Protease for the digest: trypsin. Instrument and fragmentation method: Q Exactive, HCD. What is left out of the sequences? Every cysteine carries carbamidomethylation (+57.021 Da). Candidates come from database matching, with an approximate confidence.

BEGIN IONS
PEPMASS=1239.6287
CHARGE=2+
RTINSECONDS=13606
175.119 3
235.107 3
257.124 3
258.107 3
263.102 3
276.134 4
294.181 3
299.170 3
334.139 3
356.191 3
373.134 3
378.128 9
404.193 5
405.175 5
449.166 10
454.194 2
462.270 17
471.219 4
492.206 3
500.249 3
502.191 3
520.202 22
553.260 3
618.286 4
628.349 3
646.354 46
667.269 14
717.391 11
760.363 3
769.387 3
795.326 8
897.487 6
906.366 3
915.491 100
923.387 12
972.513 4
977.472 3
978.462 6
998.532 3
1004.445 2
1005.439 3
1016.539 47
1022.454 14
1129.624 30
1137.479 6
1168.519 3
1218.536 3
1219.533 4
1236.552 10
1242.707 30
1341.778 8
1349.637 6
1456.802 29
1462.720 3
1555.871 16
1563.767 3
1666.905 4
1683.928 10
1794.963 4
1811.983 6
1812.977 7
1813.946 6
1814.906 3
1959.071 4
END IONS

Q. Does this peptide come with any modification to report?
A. Nope.

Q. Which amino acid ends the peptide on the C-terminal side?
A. Lysine, i.e. K.

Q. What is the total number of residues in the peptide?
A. A total of 23 residues.

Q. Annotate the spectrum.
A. 294.181 (y2), 462.270 (y4), 646.354 (y6), 717.391 (y7), 915.491 (y9), 1016.539 (y10), 1129.624 (y11), 1242.707 (y12), 1341.778 (y13), 1456.802 (y14), 1555.871 (y15), 1683.928 (y16), 1811.983 (y17), 1959.071 (y18), 263.102 (b2), 378.128 (b3), 449.166 (b4), 520.202 (b5), 667.269 (b6), 795.326 (b7), 923.387 (b8), 1022.454 (b9), 1137.479 (b10), 1236.552 (b11), 1349.637 (b12), 1462.720 (b13), 1563.767 (b14), 628.349 (y6-18), 897.487 (y9-18), 998.532 (y10-18), 1666.905 (y16-17), 1794.963 (y17-17), 502.191 (b5-18), 906.366 (b8-17), 1004.445 (b9-18), 1218.536 (b11-18), 1219.533 (b11-17), 1814.906 (b17-18), 235.107 (a2), 492.206 (a5), 257.124 (int(QQ)), 258.107 (int(DAA)), 276.134 (int(FQ)), 334.139 (int(FDA)), 356.191 (int(QQV)), 404.193 (int(FQQ)), 405.175 (int(FDAA)), 471.219 (int(QQVD)), 500.249 (int(PSPAF)), 1812.977 (y17 isotope)

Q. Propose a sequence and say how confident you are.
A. DFDAAFQQVDVLLTPTAPSPAFK
ID confidence: very high, 99%

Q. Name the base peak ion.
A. m/z 915.491 is due to y9, that is, the last 9 residues (PTAPSPAFK), charge 1+.